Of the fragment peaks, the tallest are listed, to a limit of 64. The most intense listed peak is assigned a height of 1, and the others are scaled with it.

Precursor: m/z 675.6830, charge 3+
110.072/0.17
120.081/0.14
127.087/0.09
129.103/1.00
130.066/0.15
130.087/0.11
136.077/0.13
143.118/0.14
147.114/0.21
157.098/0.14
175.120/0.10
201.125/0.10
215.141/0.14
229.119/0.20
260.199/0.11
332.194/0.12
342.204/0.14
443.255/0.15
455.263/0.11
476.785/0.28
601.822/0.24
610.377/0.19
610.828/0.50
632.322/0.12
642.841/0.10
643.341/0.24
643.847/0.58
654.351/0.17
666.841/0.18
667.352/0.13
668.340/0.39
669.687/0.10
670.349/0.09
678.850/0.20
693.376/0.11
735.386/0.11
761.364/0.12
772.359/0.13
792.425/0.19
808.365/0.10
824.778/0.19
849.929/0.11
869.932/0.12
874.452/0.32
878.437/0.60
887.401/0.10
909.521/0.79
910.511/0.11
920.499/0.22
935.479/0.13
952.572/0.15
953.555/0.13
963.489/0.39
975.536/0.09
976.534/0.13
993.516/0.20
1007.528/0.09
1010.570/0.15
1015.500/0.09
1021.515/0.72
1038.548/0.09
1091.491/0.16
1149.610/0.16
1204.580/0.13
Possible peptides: {"VGLGDNLLEVKDHGEQSSK": 0.99}
Molecular formula: C85H141N25O32
Bond coverage: 11 of 18
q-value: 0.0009
Organism: Acididesulfobacillus acetoxydans
Precursor neutral mass: 2024.027 Da
Residues the ladder does not order: L8-V10, H13-S18
Peak identities: y1 +K (147.114); y7 (772.359); y8 +D (887.401); y9 +K (1015.500); y12^2 +LEV (678.850); y13^2 +L (735.386); y14^2 +N (792.425); y15^2 +D (849.929); y16^2 +G (878.437); y18^2 +GL (963.489); b2 +VG (157.098); b10 (1010.570); y1-17 (130.087); y16-17^2 (869.932); b10-17 (993.516); a2 (129.103); p-18^3 (669.687); LEV internal (342.204); imm H (110.072)

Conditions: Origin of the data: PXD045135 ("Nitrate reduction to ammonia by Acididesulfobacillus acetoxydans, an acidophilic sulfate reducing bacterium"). The sample was taken from Acididesulfobacillus acetoxydans. Recorded for this sample: strain: DSM 29876; material: cells; medium: anoxic basal medium with glycerol and yeast extract; time: mid-exponential phase; treatment: sulfate as electron acceptor (20 mM sulfate). Protein digestion was performed with trypsin. Fragmentation by HCD; spectra measured on Orbitrap Exploris 480.